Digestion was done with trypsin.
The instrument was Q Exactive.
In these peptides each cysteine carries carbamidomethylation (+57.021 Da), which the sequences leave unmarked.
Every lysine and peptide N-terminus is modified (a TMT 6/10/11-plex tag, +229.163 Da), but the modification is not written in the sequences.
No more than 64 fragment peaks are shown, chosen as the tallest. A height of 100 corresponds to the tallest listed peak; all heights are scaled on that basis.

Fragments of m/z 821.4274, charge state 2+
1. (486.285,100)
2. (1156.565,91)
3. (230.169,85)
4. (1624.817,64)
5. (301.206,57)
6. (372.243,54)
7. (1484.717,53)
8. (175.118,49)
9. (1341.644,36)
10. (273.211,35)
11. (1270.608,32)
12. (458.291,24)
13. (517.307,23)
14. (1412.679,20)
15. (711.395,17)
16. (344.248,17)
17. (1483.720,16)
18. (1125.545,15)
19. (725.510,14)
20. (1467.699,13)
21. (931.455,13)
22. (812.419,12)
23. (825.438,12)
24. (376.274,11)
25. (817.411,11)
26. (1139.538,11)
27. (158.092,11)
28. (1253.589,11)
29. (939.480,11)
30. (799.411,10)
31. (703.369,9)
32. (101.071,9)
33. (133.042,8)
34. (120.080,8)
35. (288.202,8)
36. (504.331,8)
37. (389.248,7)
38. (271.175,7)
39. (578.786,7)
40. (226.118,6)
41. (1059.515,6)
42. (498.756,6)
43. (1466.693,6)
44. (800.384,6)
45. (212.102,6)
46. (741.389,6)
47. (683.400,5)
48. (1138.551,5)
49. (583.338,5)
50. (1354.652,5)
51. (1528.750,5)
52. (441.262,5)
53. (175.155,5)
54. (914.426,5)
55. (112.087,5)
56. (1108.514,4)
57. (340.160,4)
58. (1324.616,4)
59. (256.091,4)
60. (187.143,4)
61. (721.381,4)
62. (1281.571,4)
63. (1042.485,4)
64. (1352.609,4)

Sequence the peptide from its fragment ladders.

The precursor, m/z 821.4274 with charge state 2+, has neutral mass 1640.840 Da.

y-ion ladder, read starting at the C-terminus, from H2O plus a proton (19.018):
y1 175.118: +156.100 = R
y2 288.202: +113.084 = L/I
y3 389.248: +101.046 = T
y4 517.307: +128.059 = Q
y? 703.369: +186.062 = maybe W, or A + D, or E + G; order not shown
y? 817.411: +114.042 = N
y? 931.455: +114.044 = N
y? 1059.515: +128.060 = Q
y? 1156.565: +97.050 = P
y? 1270.608: +114.043 = N
y? 1341.644: +71.036 = A
From the last y ion up to MH+: 300.20 = A with the terminal +229.16

b-ion series, N-terminus onward, starting at 1.007 (a proton):
b1 301.206: +300.199 = A with the terminal +229.16
b2 372.243: +71.037 = A
b3 486.285: +114.042 = N
b4 583.338: +97.053 = P
b5 711.395: +128.057 = Q
b6 825.438: +114.043 = N
b7 939.480: +114.042 = N
b? 1125.545: +186.065 = maybe W, or A + D, or E + G; order not shown
b? 1354.652: +229.107 = maybe Q + T; order not shown
The whole peptide (MH+ - H2O) lies 269.18 above the last b ion, matching maybe L/I + R; order not shown

Partial sequence: AANPQNN[186.065]QTLR. Read L as L or I.

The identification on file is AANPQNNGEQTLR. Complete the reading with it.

186.065 = GE (calculated 186.064)
Total: 1640.843 Da calculated, 1640.840 Da from the precursor.

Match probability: 0.99
Labelled peaks: {"101.07": "immonium Q", "112.09": "immonium R-NH3", "158.09": "y_1-NH3", "175.12": "y_1", "212.10": "NP internal", "226.12": "PQ internal", "230.17": "whole tag", "271.18": "y_2-NH3", "273.21": "a_1", "288.20": "y_2", "301.21": "b_1", "340.16": "NPQ internal", "344.25": "a_2", "372.24": "b_2", "389.25": "y_3", "458.29": "a_3", "486.29": "b_3", "517.31": "y_4", "578.79": "y_10^2", "583.34": "b_4", "683.40": "a_5", "703.37": "y_6", "711.40": "b_5", "800.38": "y_7-NH3", "812.42": "precursor-H2O^2", "817.41": "y_7", "825.44": "b_6", "914.43": "y_8-NH3", "931.46": "y_8", "939.48": "b_7", "1042.49": "y_9-NH3", "1059.52": "y_9", "1108.51": "b_9-NH3", "1125.55": "b_9", "1138.55": "y_10-H2O", "1139.54": "y_10-NH3", "1156.57": "y_10", "1270.61": "y_11", "1324.62": "y_12-NH3", "1341.64": "y_12", "1354.65": "b_11"}